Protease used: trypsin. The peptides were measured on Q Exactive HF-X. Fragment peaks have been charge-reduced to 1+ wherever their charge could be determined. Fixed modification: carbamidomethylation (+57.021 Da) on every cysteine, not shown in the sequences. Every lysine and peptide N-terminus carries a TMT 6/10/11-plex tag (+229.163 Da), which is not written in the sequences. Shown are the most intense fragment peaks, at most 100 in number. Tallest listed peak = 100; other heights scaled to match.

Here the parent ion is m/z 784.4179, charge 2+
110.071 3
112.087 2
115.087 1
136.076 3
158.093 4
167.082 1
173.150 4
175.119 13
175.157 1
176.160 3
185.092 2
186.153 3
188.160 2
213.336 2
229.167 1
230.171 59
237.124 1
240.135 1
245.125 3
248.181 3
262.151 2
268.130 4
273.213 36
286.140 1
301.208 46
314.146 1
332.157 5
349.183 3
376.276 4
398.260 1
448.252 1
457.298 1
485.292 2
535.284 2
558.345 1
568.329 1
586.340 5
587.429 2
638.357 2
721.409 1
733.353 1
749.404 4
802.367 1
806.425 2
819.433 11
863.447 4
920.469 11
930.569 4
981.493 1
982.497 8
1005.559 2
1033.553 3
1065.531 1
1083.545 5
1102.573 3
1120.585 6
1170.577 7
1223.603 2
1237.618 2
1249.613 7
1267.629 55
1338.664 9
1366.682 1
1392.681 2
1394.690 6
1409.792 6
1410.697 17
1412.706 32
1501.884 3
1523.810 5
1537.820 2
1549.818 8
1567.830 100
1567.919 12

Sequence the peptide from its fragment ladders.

With a charge of 2+, the precursor at m/z 784.4179 amounts to 1566.821 Da as a neutral molecule.

Start at 19.018 (water plus a proton) and follow the y series from the C-terminus:
y1 175.119: +156.101 = R
y2 262.151: +87.032 = S
y3 349.183: +87.032 = S
y4 448.252: +99.069 = V
y5 535.284: +87.032 = S
y? 819.433: +284.149 = a mass that would fit Q + R
y? 982.497: +163.064 = Y
y? 1083.545: +101.048 = T
y? 1170.577: +87.032 = S
y? 1267.629: +97.052 = P
Gap between the last y ion and the whole peptide (MH+): 300.20 = A with the terminal +229.16

We read the b series from the N-terminus, starting from a proton (1.007):
b1 301.208: +300.201 = A with the terminal +229.16
b2 398.260: +97.052 = P
b3 485.292: +87.032 = S
b4 586.340: +101.048 = T
b5 749.404: +163.064 = Y
b6 806.425: +57.021 = G
b7 863.447: +57.022 = G
b8 920.469: +57.022 = G
b9 1033.553: +113.084 = L/I
b10 1120.585: +87.032 = S

Assigned peptide APSTYGGGLSVSSR, theoretical mass 1566.820 Da. Telling L from I takes more than these masses.

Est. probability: 0.99
Explained peaks: [(175.119, "y1"), (262.151, "y2"), (349.183, "y3"), (448.252, "y4"), (535.284, "y5"), (819.433, "y9"), (982.497, "y10"), (1083.545, "y11"), (1170.577, "y12"), (1267.629, "y13"), (301.208, "b1"), (398.260, "b2"), (485.292, "b3"), (586.340, "b4"), (749.404, "b5"), (806.425, "b6"), (863.447, "b7"), (920.469, "b8"), (1033.553, "b9"), (1120.585, "b10"), (158.093, "y1-17"), (245.125, "y2-17"), (332.157, "y3-17"), (1065.531, "y11-18"), (1249.613, "y13-18"), (568.329, "b4-18"), (1102.573, "b10-18"), (273.213, "a1"), (457.298, "a3"), (558.345, "a4"), (721.409, "a5"), (1005.559, "a9"), (1567.830, "prec"), (167.082, "internal PS-18"), (185.092, "internal PS"), (268.130, "internal PST-18"), (286.140, "internal PST"), (112.087, "R-17 immonium"), (136.076, "Y immonium"), (230.171, "intact tag")]